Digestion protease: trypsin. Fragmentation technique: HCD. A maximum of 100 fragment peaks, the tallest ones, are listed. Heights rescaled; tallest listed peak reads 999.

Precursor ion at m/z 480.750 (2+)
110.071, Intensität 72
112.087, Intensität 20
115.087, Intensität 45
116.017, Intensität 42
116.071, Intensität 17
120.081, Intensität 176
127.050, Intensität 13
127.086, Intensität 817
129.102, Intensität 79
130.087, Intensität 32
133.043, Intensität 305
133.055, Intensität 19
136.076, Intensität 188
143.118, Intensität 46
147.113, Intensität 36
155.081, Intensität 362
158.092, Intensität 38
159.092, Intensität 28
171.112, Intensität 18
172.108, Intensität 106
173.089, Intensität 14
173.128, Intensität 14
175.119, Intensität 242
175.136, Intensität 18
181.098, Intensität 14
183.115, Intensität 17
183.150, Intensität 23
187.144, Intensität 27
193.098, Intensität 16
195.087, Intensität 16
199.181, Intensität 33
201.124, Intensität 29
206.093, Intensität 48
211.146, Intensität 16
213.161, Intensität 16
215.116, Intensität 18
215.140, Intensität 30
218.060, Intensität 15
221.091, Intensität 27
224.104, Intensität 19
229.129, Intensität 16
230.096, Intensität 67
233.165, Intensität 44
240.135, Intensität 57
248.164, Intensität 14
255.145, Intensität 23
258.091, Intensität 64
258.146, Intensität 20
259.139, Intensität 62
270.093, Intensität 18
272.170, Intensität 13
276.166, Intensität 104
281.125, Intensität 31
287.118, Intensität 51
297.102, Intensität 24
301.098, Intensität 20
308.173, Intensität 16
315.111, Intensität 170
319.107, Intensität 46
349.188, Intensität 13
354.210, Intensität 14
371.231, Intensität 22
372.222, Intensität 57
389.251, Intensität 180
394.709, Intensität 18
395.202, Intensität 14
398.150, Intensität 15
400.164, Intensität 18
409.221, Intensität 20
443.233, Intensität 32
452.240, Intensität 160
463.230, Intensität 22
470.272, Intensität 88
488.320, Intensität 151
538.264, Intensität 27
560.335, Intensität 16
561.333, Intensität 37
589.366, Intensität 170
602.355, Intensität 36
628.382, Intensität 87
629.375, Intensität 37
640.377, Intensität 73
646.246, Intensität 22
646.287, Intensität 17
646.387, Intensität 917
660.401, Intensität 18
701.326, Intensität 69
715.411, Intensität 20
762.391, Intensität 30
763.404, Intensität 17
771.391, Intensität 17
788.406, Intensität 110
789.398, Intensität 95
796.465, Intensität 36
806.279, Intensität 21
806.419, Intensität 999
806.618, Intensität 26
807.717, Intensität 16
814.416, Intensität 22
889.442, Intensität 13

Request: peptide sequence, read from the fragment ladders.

The 2+ precursor ion, m/z 480.750, has neutral mass 959.485 Da.

y series (read from the C-terminus; start 19.018, water plus a proton):
y1 175.119: +156.101 = R
y2 276.166: +101.047 = T
y3 389.251: +113.085 = L/I
y4 488.320: +99.069 = V
y5 589.366: +101.046 = T
y6 646.387: +57.021 = G
y7 806.419: +160.032 = C(+57.02)
From the final y ion to the full peptide (MH+): 154.07 = a gap, perhaps G + P

b ladder from the N-terminus, baseline proton = 1.007:
b2 155.081: +154.074 = a gap, perhaps G + P
b3 315.111: +160.030 = C(+57.02)

These steps get as far as {154.074}C(cam)GTVLTR, leaving the gaps open. Any L could be I.

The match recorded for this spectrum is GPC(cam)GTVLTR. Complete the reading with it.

154.074 = GP (calculated 154.074)
Its calculated mass is 959.486 Da, and the precursor gives 959.485.

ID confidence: very high, 99%
Ions assigned:
- immonium R-NH3, 112.087
- a2+, 127.086
- immonium C(cam), 133.043
- b2+, 155.081
- y1-NH3+, 158.092
- internal TV-CO, 173.128
- y1+, 175.119
- internal TV-H2O, 183.115
- internal LT-CO, 187.144
- internal TV, 201.124
- internal VL, 213.161
- internal LT, 215.140
- internal C(cam)G, 218.060
- internal PC(cam)-CO, 230.096
- internal GTV-H2O, 240.135
- internal PC(cam), 258.091
- internal GTV, 258.146
- y2-NH3+, 259.139
- y2+, 276.166
- a3+, 287.118
- b3-H2O+, 297.102
- internal C(cam)GT-H2O, 301.098
- b3+, 315.111
- internal C(cam)GT, 319.107
- internal GTVL, 371.231
- y3-NH3+, 372.222
- y3+, 389.251
- y7-H2O++, 394.709
- y7-NH3++, 395.202
- y8-H2O++, 443.233
- y8++, 452.240
- y4+, 488.320
- y5+, 589.366
- y6-H2O+, 628.382
- y6+, 646.387
- y7-H2O+, 788.406
- y7-NH3+, 789.398
- y7+, 806.419